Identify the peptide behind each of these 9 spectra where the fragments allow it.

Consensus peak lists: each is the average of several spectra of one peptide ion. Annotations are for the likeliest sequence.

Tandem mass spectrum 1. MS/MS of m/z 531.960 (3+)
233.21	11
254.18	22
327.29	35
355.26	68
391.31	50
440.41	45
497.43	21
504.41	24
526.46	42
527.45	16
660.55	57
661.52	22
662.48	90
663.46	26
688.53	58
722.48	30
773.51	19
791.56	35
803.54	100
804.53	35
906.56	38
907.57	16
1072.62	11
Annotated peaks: 391.31 y3 +MIK; 504.41 y4 +I; 662.48 y6 +GT; 791.56 y7 +E; 906.56 y8 +D; 355.26 b3 +RVV; 688.53 b6 +IGY; 803.54 b7 +D; 773.51 y7-H2O; 1072.62 b10-H2O; 327.29 a3; 440.41 a4; 497.43 a5; 660.55 a6; 663.46 y6 isotope; 804.53 b7 isotope; 907.57 y8 isotope
Peptide: RVVIGYDEGTIMIK (fairly confident, 90%)
Modifications: none; Molecular formula: C71H120N18O21S; Cleavages seen: 6 of 13

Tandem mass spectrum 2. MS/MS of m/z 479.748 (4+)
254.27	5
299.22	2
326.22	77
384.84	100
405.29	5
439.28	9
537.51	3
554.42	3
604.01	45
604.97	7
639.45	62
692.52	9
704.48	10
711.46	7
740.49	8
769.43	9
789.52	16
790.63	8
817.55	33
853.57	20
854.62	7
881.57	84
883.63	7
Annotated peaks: 554.42 y14+++; 384.84 b6++; 881.57 b7 +L; 604.01 b10++ +PLD; 405.29 y3-H2O; 692.52 y6-H2O; 537.51 b9-H2O++; 853.57 a7; 639.45 y5 or b11++
Peptide: RVDM[Oxidation]HLLPLDASEFTR (fairly confident, 90%)
Modifications: oxidation on M4; Molecular formula: C83H134N24O26S; Cleavages seen: 4 of 15

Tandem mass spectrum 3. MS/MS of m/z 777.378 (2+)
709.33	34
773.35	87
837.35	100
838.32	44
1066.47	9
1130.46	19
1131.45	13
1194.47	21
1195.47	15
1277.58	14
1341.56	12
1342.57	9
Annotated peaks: 837.35 y7; 1194.47 y11; 1341.56 y12 +F; 838.32 y7 isotope; 1195.47 y11 isotope; 1342.57 y12 isotope
Peptide: VLFGGGWPEM[Oxidation]VM[Oxidation]AK (tentative, 60%)

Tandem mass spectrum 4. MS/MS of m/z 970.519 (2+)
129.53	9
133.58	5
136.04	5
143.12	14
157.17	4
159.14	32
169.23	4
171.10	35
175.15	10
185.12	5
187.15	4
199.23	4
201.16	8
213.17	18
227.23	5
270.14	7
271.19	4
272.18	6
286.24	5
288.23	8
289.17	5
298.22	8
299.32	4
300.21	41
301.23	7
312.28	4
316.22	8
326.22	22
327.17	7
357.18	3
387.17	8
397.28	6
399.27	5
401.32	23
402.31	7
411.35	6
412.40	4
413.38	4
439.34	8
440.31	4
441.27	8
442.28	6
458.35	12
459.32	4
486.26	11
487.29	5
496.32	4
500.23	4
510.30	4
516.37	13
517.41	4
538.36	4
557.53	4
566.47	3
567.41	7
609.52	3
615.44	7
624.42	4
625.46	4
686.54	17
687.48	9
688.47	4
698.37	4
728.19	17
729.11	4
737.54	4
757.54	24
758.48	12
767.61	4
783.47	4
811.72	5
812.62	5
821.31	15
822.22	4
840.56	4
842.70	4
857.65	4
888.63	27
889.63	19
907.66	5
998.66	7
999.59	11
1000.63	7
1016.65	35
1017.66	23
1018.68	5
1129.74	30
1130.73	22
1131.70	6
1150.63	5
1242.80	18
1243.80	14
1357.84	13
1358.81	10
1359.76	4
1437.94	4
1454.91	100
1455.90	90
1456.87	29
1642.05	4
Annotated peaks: 175.15 y1 +R; 288.23 y2 +I; 401.32 y3 +L; 516.37 y4 +D; 615.44 y5 +V; 686.54 y6 +A; 757.54 y7 +A; 888.63 y8 +M; 1016.65 y9 +Q; 1129.74 y10 +L; 1242.80 y11 +L; 1357.84 y12 +D; 1454.91 y13 +P; 728.19 y13++; 821.31 y14++ +W; 171.10 b2 +VA; 300.21 b3 +E; 486.26 b4 +W; 698.37 b6 +PD; 157.17 y1-H2O; 998.66 y9-H2O; 999.59 y9-NH3; 1437.94 y13-NH3; 143.12 a2; 272.18 a3; 458.35 a4; 783.47 a7; 159.14 Imm-W; 402.31 y3 isotope; 487.29 b4 isotope; 517.41 y4 isotope; 687.48 y6 isotope; 758.48 y7 isotope; 889.63 y8 isotope; 1000.63 y9-NH3 isotope; 1017.66 y9 isotope; 1130.73 y10 isotope; 1243.80 y11 isotope; 1358.81 y12 isotope; 1455.90 y13 isotope
Peptide: VAEWPDLLQMAAVDLIR (confident, 99%)
Modifications: none; Molecular formula: C88H142N22O25S; Cleavages seen: 15 of 16

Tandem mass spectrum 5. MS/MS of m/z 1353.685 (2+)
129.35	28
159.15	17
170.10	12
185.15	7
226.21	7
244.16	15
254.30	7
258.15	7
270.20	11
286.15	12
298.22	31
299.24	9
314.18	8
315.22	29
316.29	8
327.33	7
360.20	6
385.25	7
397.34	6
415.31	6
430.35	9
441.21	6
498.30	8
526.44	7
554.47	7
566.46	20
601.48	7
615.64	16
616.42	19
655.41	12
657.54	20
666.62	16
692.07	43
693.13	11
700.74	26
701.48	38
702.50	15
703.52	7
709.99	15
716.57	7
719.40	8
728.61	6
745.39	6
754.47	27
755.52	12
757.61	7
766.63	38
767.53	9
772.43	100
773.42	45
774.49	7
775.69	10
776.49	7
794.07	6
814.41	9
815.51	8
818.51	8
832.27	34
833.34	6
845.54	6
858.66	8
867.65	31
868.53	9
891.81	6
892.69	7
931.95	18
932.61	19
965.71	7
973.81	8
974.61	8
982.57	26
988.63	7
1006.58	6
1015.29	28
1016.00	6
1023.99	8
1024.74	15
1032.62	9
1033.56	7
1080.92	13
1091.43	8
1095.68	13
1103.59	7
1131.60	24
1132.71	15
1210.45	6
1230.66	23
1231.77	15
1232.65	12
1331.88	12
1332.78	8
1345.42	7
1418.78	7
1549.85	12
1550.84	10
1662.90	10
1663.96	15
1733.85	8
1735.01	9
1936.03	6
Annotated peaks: 244.16 y2 +KP; 430.35 y3 +W; 1091.43 y19++; 254.30 b2 +RP; 526.44 b5 +ASN; 657.54 b6 +M; 772.43 b7 +D; 1032.62 b9 +PY; 1131.60 b10 +V; 1230.66 b11 +V; 1331.88 b12 +T; 666.62 b12++; 1418.78 b13 +S; 709.99 b13++; 1549.85 b14 +M; 775.69 b14++; 1662.90 b15 +I; 832.27 b15++; 1733.85 b16 +A; 867.65 b16++; 982.57 b18++ +ET; 754.47 b7-H2O; 766.63 b14-H2O++; 129.35 a1; 498.30 a5; 1103.59 a10; 1936.03 a18; 973.81 y8 or b18-H2O++; 159.15 Imm-W; 773.42 b7 isotope; 1033.56 b9 isotope; 1132.71 b10 isotope; 1231.77 b11 isotope; 1332.78 b12 isotope; 1550.84 b14 isotope; 1735.01 b16 isotope
Peptide: RPASNMDPYVVTSMIAETTIVWKP (confident, 99%)
Modifications: none; Molecular formula: C121H192N30O36S2; Cleavages seen: 15 of 23

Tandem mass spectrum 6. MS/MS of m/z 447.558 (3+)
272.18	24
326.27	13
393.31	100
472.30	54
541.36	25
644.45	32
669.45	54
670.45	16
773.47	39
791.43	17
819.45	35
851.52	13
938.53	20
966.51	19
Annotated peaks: 393.31 y3 +AFR; 669.45 y5 +EF; 472.30 b4; 272.18 b5++ +A; 326.27 y5-H2O++; 851.52 y7-H2O; 670.45 y5 isotope
Peptide: SIDRAEEFAFR (fairly confident, 90%)
Modifications: none; Molecular formula: C59H89N17O19; Cleavages seen: 4 of 10

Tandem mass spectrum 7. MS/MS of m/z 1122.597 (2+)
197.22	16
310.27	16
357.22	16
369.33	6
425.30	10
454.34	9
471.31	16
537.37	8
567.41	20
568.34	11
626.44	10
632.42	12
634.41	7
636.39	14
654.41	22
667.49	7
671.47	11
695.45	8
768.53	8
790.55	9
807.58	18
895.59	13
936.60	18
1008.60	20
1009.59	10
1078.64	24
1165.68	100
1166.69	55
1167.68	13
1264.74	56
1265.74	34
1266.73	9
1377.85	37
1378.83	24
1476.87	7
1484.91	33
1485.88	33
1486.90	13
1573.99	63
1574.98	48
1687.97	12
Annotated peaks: 807.58 y8; 936.60 y9 +E; 1078.64 y11 +AA; 1165.68 y12 +S; 1264.74 y13 +V; 1377.85 y14 +L; 1476.87 y15 +V; 1573.99 y16 +P; 1687.97 y17 +N; 357.22 b4; 671.47 b7 +AEN; 768.53 b8 +P; 790.55 y8-NH3; 654.41 b7-NH3; 1265.74 y13 isotope; 1378.83 y14 isotope; 1574.98 y16 isotope
Peptide: SLVGAENPVLVSAAEQIFSAGGK (fairly confident, 90%)
Modifications: none; Molecular formula: C99H162N26O33; Cleavages seen: 10 of 22

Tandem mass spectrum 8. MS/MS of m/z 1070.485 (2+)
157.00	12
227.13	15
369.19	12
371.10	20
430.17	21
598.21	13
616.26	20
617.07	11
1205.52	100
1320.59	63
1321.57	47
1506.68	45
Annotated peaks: 1205.52 y10; 1320.59 y11 +D; 1506.68 y12 +W; 157.00 y1-H2O; 430.17 b4-H2O; 616.26 b5-H2O; 1321.57 y11 isotope
Peptide: SIC[Carbamidomethyl]SWWDGPC[Carbamidomethyl]LFEVLDR (tentative, 60%)

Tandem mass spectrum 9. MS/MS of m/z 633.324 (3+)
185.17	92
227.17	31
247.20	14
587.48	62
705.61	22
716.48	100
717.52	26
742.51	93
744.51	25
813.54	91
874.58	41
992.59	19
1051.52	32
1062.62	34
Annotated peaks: 587.48 y5; 716.48 y6 +E; 1062.62 y9 +SC[Carbamidomethyl]V; 705.61 y12-H2O++; 185.17 a2; 717.52 y6 isotope
Peptide: VLEEHDLSC[Carbamidomethyl]VELLDVK (tentative, 60%)

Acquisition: Organism of origin: Zea mays. Fragmentation technique: HCD. The fragment scans are low resolution (about ±0.5 m/z).